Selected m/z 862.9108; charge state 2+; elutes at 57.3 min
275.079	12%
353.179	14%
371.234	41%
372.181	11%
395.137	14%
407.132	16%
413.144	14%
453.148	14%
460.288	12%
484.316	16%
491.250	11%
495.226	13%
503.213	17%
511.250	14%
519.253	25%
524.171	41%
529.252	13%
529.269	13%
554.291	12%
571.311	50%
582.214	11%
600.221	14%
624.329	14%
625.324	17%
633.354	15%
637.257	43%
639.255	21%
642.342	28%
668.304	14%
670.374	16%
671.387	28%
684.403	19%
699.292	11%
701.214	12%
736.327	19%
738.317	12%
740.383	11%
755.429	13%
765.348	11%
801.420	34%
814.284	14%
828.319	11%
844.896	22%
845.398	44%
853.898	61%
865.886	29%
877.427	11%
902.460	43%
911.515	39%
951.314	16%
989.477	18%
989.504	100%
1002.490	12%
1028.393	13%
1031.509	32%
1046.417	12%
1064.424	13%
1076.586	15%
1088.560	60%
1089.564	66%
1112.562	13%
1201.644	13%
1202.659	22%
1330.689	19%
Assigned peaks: 371.234 y3+; 484.316 y4+; 670.374 y6+; 801.420 y7+; 902.460 y8+; 989.504 y9+; 1088.560 y10+; 1201.644 y11+; 1330.689 y12+; 395.137 b3+; 524.171 b4+; 637.257 b5+; 736.327 b6+; 853.898 precursor-H2O++; 1089.564 y10+ M+1
Possible sequences:
1) AC(cam)YELVSTMDALPVR	99%
PTMs: carbamidomethylation on C2
Precursor mass error: -11.8 ppm
Share of listed intensity explained: 41%
Bonds covered: 9 of 14
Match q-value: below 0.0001
Neutral mass: 1723.807 Da
Order not fixed by the main ion series: A1-Y3, D10-A11, P13-R15

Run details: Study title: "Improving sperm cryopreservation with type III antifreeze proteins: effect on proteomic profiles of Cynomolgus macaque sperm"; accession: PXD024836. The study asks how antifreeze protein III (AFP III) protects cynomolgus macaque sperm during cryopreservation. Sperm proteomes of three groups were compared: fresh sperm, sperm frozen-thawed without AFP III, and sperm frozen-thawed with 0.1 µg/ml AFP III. Peptides were produced with trypsin as the protease. For these measurements the instrument was timsTOF Pro.